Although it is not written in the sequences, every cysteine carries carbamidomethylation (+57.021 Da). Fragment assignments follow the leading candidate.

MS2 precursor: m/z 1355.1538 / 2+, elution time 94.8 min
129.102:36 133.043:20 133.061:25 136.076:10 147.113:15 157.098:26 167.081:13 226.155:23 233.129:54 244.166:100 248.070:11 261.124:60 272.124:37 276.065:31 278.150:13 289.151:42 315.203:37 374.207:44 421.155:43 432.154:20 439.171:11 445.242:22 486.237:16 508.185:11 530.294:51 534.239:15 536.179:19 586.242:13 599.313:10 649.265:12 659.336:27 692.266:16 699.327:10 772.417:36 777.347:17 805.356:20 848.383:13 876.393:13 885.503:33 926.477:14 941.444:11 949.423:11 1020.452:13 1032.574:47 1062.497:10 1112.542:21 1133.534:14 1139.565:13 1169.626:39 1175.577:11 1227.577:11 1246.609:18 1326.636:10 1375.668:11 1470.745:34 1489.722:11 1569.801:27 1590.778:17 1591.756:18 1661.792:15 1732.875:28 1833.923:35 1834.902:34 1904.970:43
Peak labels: 147.113 [y1], 244.166 [y2], 315.203 [y3], 530.294 [y5], 659.336 [y6], 772.417 [y7], 885.503 [y8], 1032.574 [y9], 1169.626 [y10], 1470.745 [y12], 1569.801 [y13], 1732.875 [y14], 1833.923 [y15], 1904.970 [y16], 1139.565 [y19^2], 1326.636 [y22^2], 157.098 [b2], 272.124 [b3], 432.154 [b4], 692.266 [b6], 805.356 [b7], 876.393 [b8], 226.155 [y2-H2O], 129.102 [a2], 233.129 [int PY-CO], 248.070 [int DC-CO], 261.124 [int PY], 276.065 [int DC], 374.207 [int PYL], 421.155 [int CPY], 439.171 [int DWH], 445.242 [int PYLA], 534.239 [int CPYL], 536.179 [int DCPY], 586.242 [int DWHF], 133.043 [immonium C(cam)], 136.076 [immonium Y]
Match: GVDCPYLATYVDWHFLLESQAPK
Confidence: very strong, 99%
Calculated mass: 2708.2945 Da; Precursor mass error: -0.5 ppm; Explained intensity: 73%; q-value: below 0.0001; Protein match: Amine oxidase [copper-containing] 3 (AOC3, Q16853); Species: Homo sapiens; Neutral mass: 2708.293 Da; Order not fixed by the main ion series: P5-Y6, D12-W13, S19-Q20

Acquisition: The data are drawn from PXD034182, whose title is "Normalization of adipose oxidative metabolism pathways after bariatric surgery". The sample under study is from Homo sapiens. The sample: material: subcutaneous abdominal adipose tissue; clinical group: morbid obesity; time: baseline (at surgery). Proteolysis: trypsin. Instrument: Q Exactive HF; fragmentation: HCD.